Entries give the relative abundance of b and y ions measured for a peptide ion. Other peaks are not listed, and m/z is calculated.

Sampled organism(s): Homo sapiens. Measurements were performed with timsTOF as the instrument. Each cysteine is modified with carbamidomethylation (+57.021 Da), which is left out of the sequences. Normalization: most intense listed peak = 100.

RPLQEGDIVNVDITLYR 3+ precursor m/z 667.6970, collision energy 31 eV
> (312.677,87) "b5(2+)"
> (338.182,38) "y2"
> (398.701,53) "b7(2+)"
> (451.266,39) "y3"
> (455.243,82) "b8(2+)"
> (495.304,41) "b4"
> (497.272,30) "y8(2+)"
> (504.777,49) "b9(2+)"
> (552.314,50) "y4"
> (561.799,32) "b10(2+)"
> (611.333,67) "b11(2+)"
> (624.346,38) "b5"
> (665.398,64) "y5"
> (681.368,43) "b6"
> (780.425,100) "y6"
> (796.395,63) "b7"
> (879.493,22) "y7"
> (909.479,79) "b8"
> (993.536,41) "y8"
> (1008.547,32) "b9"
> (1092.605,35) "y9"
> (1122.590,33) "b10"

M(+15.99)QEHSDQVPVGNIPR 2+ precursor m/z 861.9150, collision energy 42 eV
> (385.256,56) "y3"
> (405.144,60) "b3"
> (499.299,12) "y4"
> (542.203,9) "b4"
> (556.320,88) "y5"
> (629.235,38) "b5"
> (655.389,64) "y6"
> (744.262,23) "b6"
> (752.441,100) "y7"
> (872.320,62) "b7"
> (971.389,84) "b8"
> (979.568,41) "y9"
> (1094.595,13) "y10"
> (1181.627,52) "y11"
> (1338.574,66) "b12"

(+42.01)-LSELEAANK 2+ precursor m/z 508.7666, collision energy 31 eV
> (372.177,27) "b3"
> (403.230,59) "y4"
> (532.273,100) "y5"
> (645.357,79) "y6"
> (756.377,38) "b7"
> (774.399,41) "y7"

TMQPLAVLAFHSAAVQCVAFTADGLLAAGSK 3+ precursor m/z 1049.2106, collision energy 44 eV
> (433.241,49) "y5"
> (546.325,53) "y6"
> (571.291,49) "b5"
> (611.327,46) "y13(2+)"
> (642.328,100) "b6"
> (659.409,30) "y7"
> (716.430,33) "y8"
> (741.396,36) "b7"
> (804.906,51) "y16(2+)"
> (831.457,36) "y9"
> (833.443,24) "b16(2+)"
> (854.440,84) "y17(2+)"
> (854.480,32) "b8"
> (902.494,24) "y10"
> (962.992,94) "b18(2+)"
> (998.511,57) "b19(2+)"
> (1003.542,58) "y11"
> (1072.045,60) "b20(2+)"
> (1150.610,30) "y12"
> (1203.118,32) "y24(2+)"
> (1215.601,38) "b23(2+)"
> (1393.239,68) "y28(2+)"

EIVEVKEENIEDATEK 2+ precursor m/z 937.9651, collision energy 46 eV
> (243.134,33) "b2"
> (276.155,32) "y2"
> (342.202,38) "b3"
> (377.203,44) "y3"
> (448.240,26) "y4"
> (471.245,100) "b4"
> (563.267,21) "y5"
> (570.313,32) "b5"
> (692.310,36) "y6"
> (698.408,23) "b6"
> (805.394,39) "y7"
> (827.451,38) "b7"
> (919.437,73) "y8"
> (1048.479,55) "y9"
> (1177.522,23) "y10"
> (1183.620,15) "b10"
> (1305.617,17) "y11"
> (1404.685,26) "y12"
> (1498.727,6) "b13"

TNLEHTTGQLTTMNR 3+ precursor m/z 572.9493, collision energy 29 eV
> (420.202,50) "y3"
> (521.250,25) "y4"
> (622.298,100) "y5"
> (630.312,73) "y11(2+)"
> (735.382,73) "y6"
> (920.462,9) "y8"
> (982.459,56) "b9"
> (1095.543,21) "b10"

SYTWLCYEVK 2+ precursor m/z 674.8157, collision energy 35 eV
> (352.150,45) "b3"
> (538.287,56) "y4"
> (698.318,29) "y5"
> (811.402,100) "y6"
> (997.481,61) "y7"
> (1098.529,83) "y8"

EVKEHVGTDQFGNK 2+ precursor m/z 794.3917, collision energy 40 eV
> (318.177,71) "y3"
> (593.304,84) "y5"
> (623.315,51) "b5"
> (708.331,48) "y6"
> (722.383,20) "b6"
> (779.405,60) "b7"
> (809.379,100) "y7"
> (866.400,69) "y8"
> (965.469,32) "y9"
> (995.479,48) "b9"
> (1270.606,47) "b11"

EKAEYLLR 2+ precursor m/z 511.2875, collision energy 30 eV
> (258.145,39) "b2"
> (288.203,31) "y2"
> (329.182,38) "b3"
> (401.287,28) "y3"
> (458.225,11) "b4"
> (564.350,55) "y4"
> (693.393,45) "y5"
> (734.372,28) "b6"
> (764.430,100) "y6"
> (892.525,28) "y7"

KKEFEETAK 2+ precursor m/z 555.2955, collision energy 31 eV
> (257.197,35) "b2"
> (319.198,54) "y3"
> (386.240,63) "b3"
> (448.240,23) "y4"
> (577.283,18) "y5"
> (662.351,28) "b5"
> (724.351,100) "y6"
> (791.393,30) "b6"
> (853.394,28) "y7"
> (892.441,34) "b7"
> (963.478,23) "b8"
> (981.489,26) "y8"

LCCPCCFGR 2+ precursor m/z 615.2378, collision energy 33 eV
> (434.153,25) "b3"
> (539.240,61) "y4"
> (691.236,18) "b5"
> (699.270,43) "y5"
> (796.323,100) "y6"
> (956.354,18) "y7"
> (1116.384,26) "y8"

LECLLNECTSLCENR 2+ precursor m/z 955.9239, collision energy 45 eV
> (403.165,67) "b3"
> (418.204,41) "y3"
> (516.249,55) "b4"
> (578.235,67) "y4"
> (691.319,38) "y5"
> (743.376,100) "b6"
> (778.351,41) "y6"
> (879.399,72) "y7"
> (1032.449,61) "b8"
> (1039.430,50) "y8"
> (1168.472,46) "y9"
> (1282.515,40) "y10"
> (1395.599,57) "y11"

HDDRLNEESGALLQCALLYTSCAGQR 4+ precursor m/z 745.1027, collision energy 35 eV
> (303.178,44) "y2"
> (360.199,13) "y3"
> (390.177,57) "y7(2+)"
> (431.236,44) "y4"
> (577.247,40) "b10(2+)"
> (591.267,39) "y5"
> (612.766,100) "b11(2+)"
> (669.308,82) "b12(2+)"
> (678.299,58) "y6"
> (725.850,66) "b13(2+)"
> (779.346,24) "y7"
> (789.879,51) "b14(2+)"
> (880.391,8) "b7"
> (905.413,43) "b16(2+)"
> (942.410,21) "y8"
> (961.955,37) "b17(2+)"
> (1018.497,65) "b18(2+)"
> (1055.494,15) "y9"
> (1100.029,40) "b19(2+)"
> (1168.578,23) "y10"
> (1224.524,49) "b11"

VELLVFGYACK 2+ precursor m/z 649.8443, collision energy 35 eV
> (307.143,70) "y2"
> (342.202,75) "b3"
> (378.181,58) "y3"
> (455.286,63) "b4"
> (541.244,58) "y4"
> (554.355,55) "b5"
> (598.265,100) "y5"
> (701.423,60) "b6"
> (745.334,86) "y6"
> (758.445,31) "b7"
> (844.402,51) "y7"
> (957.486,42) "y8"
> (1070.570,61) "y9"